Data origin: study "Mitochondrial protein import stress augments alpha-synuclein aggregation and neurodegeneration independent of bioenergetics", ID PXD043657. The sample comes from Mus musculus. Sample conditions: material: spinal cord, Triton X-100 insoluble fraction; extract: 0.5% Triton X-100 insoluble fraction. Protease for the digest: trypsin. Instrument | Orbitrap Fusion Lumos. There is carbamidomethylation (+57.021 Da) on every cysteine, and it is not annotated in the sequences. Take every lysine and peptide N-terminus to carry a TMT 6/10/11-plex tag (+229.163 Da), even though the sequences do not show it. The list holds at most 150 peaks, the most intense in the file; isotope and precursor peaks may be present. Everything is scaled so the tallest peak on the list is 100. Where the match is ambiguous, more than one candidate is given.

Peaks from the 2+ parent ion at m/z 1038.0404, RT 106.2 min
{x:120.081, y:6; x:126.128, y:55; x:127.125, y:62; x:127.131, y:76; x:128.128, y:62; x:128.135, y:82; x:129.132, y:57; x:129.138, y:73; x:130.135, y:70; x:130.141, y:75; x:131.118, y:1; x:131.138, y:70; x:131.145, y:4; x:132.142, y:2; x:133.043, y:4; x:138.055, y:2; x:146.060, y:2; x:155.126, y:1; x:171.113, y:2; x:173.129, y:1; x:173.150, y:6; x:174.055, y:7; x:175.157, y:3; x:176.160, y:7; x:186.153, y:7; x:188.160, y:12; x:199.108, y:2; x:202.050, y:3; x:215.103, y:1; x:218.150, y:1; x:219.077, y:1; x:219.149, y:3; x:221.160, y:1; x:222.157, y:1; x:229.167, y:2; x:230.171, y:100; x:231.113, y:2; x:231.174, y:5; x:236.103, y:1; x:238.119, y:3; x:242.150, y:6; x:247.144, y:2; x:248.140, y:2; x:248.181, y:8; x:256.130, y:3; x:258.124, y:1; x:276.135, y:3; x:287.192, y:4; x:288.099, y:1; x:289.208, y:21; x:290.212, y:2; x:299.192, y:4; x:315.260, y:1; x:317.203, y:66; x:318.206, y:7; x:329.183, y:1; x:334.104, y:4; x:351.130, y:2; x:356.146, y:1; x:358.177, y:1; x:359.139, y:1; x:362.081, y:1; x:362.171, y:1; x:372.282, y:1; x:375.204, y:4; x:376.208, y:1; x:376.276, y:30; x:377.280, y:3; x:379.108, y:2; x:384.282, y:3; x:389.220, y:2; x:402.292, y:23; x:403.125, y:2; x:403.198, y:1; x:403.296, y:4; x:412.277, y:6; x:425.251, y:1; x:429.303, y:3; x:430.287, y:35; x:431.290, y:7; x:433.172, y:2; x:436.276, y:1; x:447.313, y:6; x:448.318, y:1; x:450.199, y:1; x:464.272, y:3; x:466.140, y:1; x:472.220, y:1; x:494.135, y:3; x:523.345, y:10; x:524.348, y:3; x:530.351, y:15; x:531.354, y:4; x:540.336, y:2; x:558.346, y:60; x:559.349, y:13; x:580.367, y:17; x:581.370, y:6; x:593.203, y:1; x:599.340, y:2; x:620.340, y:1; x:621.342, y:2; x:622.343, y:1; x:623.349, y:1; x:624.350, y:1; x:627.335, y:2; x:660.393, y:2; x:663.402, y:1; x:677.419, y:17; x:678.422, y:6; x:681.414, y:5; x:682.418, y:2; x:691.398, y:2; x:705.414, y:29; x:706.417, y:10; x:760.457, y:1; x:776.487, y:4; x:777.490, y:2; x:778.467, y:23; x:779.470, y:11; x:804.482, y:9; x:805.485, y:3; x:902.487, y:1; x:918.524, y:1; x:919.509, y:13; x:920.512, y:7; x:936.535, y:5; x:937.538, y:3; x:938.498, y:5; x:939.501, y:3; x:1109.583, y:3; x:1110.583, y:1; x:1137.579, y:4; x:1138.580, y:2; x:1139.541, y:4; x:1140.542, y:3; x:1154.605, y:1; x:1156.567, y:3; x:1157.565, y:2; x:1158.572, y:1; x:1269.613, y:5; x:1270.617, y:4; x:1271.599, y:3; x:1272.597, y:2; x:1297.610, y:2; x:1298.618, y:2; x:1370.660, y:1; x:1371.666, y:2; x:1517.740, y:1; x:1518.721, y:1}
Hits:
#1 SIQFVDW(diox)CPTGFK | high
Modifications: dioxidation on W7
Chemical formula: C90[13C]8H145N19[15N]2O26S
Theoretical neutral mass: 2074.0599 Da
Error: +3.0 ppm
Share of listed intensity explained: 90%
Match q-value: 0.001
Assigned peaks: 376.28 (y1), 523.35 (y2), 580.37 (y3), 681.41 (y4), 778.47 (y5), 938.50 (y6), 1156.57 (y7), 1271.60 (y8), 1370.66 (y9), 1517.74 (y10), 317.20 (b1), 430.29 (b2), 558.35 (b3), 705.41 (b4), 804.48 (b5), 919.51 (b6), 1137.58 (b7), 1297.61 (b8), 663.40 (y4-H2O), 760.46 (y5-H2O), 1139.54 (y7-NH3), 412.28 (b2-H2O), 540.34 (b3-H2O), 902.49 (b6-NH3), 289.21 (a1), 402.29 (a2), 530.35 (a3), 677.42 (a4), 776.49 (a5), 1109.58 (a7), 1269.61 (a8), 171.11 (int(PT-CO)), 199.11 (int(PT)), 215.10 (int(VD)), 219.15 (int(FV-CO)), 238.12 (int(PTG-H2O)), 242.15 (int(IQ)), 247.14 (int(FV)), 248.14 (int(QF-CO)), 256.13 (int(PTG)), 276.14 (int(QF)), 334.10 (int(DW(diox))), 359.14 (int(CPT)), 362.17 (int(FVD)), 375.20 (int(QFV)), 379.11 (int(W(diox)C)), 389.22 (int(IQF)), 403.20 (int(PTGF)), 433.17 (int(VDW(diox))), 494.14 (int(DW(diox)C)), 593.20 (int(VDW(diox)C)), 120.08 (F immonium), 133.04 (C(cam) immonium), 230.17 (whole tag), 126.13 (reporter), 127.13 (reporter), 127.13 (reporter), 128.13 (reporter), 128.14 (reporter), 129.13 (reporter), 129.14 (reporter), 130.14 (reporter), 130.14 (reporter), 131.14 (reporter), 131.15 (reporter), 132.14 (reporter isotope), 231.17 (whole tag isotope), 290.21 (a1 isotope), 318.21 (b1 isotope), 376.21 (int(QFV) isotope), 377.28 (y1 isotope), 403.30 (a2 isotope), 431.29 (b2 isotope), 524.35 (y2 isotope), 531.35 (a3 isotope), 559.35 (b3 isotope), 581.37 (y3 isotope), 678.42 (a4 isotope), 682.42 (y4 isotope), 706.42 (b4 isotope), 777.49 (a5 isotope), 779.47 (y5 isotope), 805.49 (b5 isotope), 920.51 (b6 isotope), 939.50 (y6 isotope), 1110.58 (a7 isotope), 1138.58 (b7 isotope), 1140.54 (y7-NH3 isotope), 1157.57 (y7 isotope), 1158.57 (y7 2nd isotope), 1270.62 (a8 isotope), 1272.60 (y8 isotope), 1298.62 (b8 isotope)